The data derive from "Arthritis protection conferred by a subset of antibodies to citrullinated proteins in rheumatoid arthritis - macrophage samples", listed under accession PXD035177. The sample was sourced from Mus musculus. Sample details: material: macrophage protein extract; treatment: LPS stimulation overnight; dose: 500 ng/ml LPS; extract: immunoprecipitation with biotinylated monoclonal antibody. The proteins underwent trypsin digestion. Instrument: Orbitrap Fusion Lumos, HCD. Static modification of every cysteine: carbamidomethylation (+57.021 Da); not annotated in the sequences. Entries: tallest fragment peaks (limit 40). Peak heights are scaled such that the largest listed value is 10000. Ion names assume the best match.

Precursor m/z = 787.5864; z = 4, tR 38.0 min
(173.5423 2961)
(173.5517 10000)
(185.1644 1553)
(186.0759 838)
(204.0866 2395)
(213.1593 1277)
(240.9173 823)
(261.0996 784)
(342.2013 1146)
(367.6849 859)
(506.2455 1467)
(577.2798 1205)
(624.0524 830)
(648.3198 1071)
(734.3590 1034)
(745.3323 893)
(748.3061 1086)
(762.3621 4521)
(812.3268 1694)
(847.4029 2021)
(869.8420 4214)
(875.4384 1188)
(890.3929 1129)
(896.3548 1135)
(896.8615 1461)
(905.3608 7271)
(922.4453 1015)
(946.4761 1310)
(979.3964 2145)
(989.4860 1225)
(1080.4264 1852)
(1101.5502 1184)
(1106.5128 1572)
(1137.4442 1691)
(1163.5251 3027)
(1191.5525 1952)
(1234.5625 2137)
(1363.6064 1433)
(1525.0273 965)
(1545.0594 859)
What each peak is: 506.2455 -> y4, 577.2798 -> y5 +A, 648.3198 -> y6 +A, 762.3621 -> y7 +N, 875.4384 -> y8 +I, 989.4860 -> y9 +N, 1191.5525 -> y11 +SD, 812.3268 -> b14++, 869.8420 -> b15++ +D, 905.3608 -> b16++ +A, 745.3323 -> y7-NH3, 896.3548 -> b16-H2O++, 896.8615 -> b16-H2O++ 13C
Peptide call: HSLEGNPRDEEDDEDAFSDNINAATEEK (confidence 0.90)
Calculated mass: 3146.3185 Da | Cleavages seen: 10 of 27 | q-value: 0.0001 | Protein: Cationic amino acid transporter 2 (Slc7a2, P18581) | Location: 604-631 | Protein's organism: Mus musculus | Neutral mass: 3146.316 Da | Stretches of unproven order: H1-E14, S18-D19, T25-K28